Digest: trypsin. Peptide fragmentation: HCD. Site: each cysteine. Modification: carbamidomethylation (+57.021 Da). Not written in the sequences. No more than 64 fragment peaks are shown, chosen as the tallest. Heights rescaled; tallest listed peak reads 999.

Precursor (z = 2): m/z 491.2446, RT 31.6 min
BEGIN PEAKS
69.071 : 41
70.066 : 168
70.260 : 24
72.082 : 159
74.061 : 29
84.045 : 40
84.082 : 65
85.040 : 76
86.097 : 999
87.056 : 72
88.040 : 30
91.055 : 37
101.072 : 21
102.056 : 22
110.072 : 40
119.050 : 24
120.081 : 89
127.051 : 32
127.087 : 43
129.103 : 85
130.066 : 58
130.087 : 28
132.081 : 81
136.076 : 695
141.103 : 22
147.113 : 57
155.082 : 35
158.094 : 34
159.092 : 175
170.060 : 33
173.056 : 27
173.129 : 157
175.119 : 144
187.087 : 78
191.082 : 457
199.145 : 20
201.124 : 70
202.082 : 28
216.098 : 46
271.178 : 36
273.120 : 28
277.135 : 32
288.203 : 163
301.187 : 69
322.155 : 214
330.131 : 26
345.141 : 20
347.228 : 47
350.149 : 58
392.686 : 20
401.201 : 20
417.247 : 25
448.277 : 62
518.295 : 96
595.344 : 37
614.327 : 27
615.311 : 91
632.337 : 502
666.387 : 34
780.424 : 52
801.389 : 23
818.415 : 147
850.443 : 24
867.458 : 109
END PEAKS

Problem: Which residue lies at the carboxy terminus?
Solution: The residue is arginine (R).

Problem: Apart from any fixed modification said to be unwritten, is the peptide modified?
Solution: No, nothing to report.

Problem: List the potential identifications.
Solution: YWNTELR - secure, 99%

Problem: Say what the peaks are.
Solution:
175.119  y1
288.203  y2
417.247  y3
518.295  y4
632.337  y5
818.415  y6
350.149  b2
158.094  y1-NH3
271.178  y2-NH3
614.327  y5-H2O
615.311  y5-NH3
801.389  y6-NH3
401.201  y6-NH3++
322.155  a2
216.098  int NT
345.141  int NTE
74.061  Imm-T
84.045  Imm-E-H2O
86.097  Imm-L/I
87.056  Imm-N
102.056  Imm-E
136.076  Imm-Y
159.092  Imm-W

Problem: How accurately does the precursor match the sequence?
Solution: The mass error is +3.1 ppm, as the calculated m/z is 491.2431.

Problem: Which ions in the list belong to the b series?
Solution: b2.

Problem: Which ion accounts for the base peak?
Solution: The peak at m/z 86.097 is Imm-L/I: the immonium ion of leucine or isoleucine.

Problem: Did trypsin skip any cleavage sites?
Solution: None present.